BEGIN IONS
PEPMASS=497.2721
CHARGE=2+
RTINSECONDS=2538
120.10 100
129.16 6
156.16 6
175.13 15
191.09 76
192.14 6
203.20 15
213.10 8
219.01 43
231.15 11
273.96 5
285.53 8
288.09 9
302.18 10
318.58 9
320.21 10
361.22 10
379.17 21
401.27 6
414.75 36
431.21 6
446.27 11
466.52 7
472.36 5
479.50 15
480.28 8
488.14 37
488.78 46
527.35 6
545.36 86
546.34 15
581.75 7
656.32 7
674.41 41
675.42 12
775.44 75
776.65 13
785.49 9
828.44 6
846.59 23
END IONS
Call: FATEGSLIR, confident
Modifications: none; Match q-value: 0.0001; From protein: Porin (BK022_07900, A0A1S1PAV4); Protein positions: 267-275; Organism: Methylorubrum extorquens; Neutral mass: 992.530 Da
Labelled peaks:
175.13: y1
191.09: a2
219.01: b2
288.09: y2
302.18: b3-H2O
320.21: b3
401.27: y3
431.21: b4-H2O
527.35: y5-H2O
545.36: y5
546.34: y5 isotope
656.32: y6-H2O
674.41: y6
675.42: y6 isotope
775.44: y7
828.44: y8-H2O
846.59: y8

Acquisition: Source organism: Methylorubrum extorquens PA1. Sample details: strain: PA1; material: bacterial cells; setting: in planta (Arabidopsis thaliana phyllosphere). The protease here was trypsin. Spectra were recorded on Orbitrap Fusion using HCD fragmentation. Low-resolution MS/MS; allow 0.5 m/z on fragment masses.